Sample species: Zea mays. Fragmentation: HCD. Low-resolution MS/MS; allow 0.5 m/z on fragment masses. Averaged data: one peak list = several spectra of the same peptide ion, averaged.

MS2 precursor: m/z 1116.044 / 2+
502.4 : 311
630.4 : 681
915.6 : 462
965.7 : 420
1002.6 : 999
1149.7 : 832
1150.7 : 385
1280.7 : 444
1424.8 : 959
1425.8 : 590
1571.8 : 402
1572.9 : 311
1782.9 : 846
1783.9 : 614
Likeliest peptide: STLFPNFGSMFSVADQQQVK
Confidence: 99%
Molecular formula: C100H151N25O31S | Share of listed intensity explained: 100% | Backbone bonds with an ion: 10 of 19 | Stretches of unproven order: S1-L3, P5-N6, G8-S9, V13-D15, Q17-K20
Ions assigned:
y4	502.4
y5	630.4
y8	915.6
y9	1002.6
y10	1149.7
y11	1280.7
y13	1424.8
y14	1571.8
y16	1782.9
y17(2+)	965.7
y10 iso1	1150.7
y13 iso1	1425.8
y14 iso1	1572.9
y16 iso1	1783.9